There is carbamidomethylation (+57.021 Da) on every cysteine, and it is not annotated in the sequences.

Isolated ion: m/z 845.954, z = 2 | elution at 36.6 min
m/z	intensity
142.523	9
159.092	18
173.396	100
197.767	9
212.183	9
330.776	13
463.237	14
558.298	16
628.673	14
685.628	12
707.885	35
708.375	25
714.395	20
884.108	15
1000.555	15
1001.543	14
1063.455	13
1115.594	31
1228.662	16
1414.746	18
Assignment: YIWIDGTKPTPLMR
Assignment confidence: fairly confident, 90%
Modifications: none; Formula: C79H123N19O20S; Monoisotopic mass: 1689.8912 Da; Matched intensity: 44%; Bond coverage: 5 of 13; Observed mass: 1689.893 Da; Cleavage: one end was not made by the enzyme; Order not fixed by the main ion series: Y1-I2, G6-K8, P9-R14
Assignments: 159.09 = imm W, 463.24 = b3, 558.30 = y10^2, 707.89 = y12^2, 714.40 = y6, 1000.56 = y9, 1115.59 = y10, 1228.66 = y11, 1414.75 = y12

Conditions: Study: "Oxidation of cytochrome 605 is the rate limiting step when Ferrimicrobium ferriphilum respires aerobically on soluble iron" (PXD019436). The sample material stems from Ferrimicrobium acidiphilum DSM 19497. The enzyme used for digestion was trypsin. Fragmentation was carried out by HCD, with Orbitrap Fusion as the instrument.